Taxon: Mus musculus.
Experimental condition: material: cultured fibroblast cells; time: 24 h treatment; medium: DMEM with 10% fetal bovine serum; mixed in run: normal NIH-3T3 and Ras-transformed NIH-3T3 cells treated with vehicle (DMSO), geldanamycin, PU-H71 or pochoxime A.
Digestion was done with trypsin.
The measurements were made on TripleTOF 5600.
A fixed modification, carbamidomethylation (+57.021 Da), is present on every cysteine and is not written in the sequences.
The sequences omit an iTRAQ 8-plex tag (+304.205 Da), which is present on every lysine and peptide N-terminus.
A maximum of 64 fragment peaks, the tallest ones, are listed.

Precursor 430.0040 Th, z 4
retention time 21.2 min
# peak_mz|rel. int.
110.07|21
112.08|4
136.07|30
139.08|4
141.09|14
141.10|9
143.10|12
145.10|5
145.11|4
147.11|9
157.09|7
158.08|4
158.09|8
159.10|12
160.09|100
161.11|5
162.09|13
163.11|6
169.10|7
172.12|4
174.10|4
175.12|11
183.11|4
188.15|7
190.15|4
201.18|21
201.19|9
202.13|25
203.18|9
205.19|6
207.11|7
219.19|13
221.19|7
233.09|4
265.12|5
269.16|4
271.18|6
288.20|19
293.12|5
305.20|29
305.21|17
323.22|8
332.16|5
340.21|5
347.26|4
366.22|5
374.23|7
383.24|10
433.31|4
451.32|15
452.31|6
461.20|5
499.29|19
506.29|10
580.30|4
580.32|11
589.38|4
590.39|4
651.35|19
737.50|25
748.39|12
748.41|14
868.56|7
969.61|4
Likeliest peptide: KMTPAYEIR [very high, 99%]
Modifications: only the fixed ones
Theoretical neutral mass: 1715.9854 Da
Share of listed intensity explained: 23%
Organism: Mus musculus
Labelled peaks: 112.08 (imm(R-NH3)), 136.07 (imm(Y)), 158.09 (y1-NH3+), 175.12 (y1+), 271.18 (y2-NH3+), 288.20 (y2+), 332.16 (int(PAY)), 461.20 (int(PAYE)), 580.30 (y4+), 651.35 (y5+), 737.50 (b1+), 748.39 (y6+), 868.56 (b2+), 969.61 (b3+)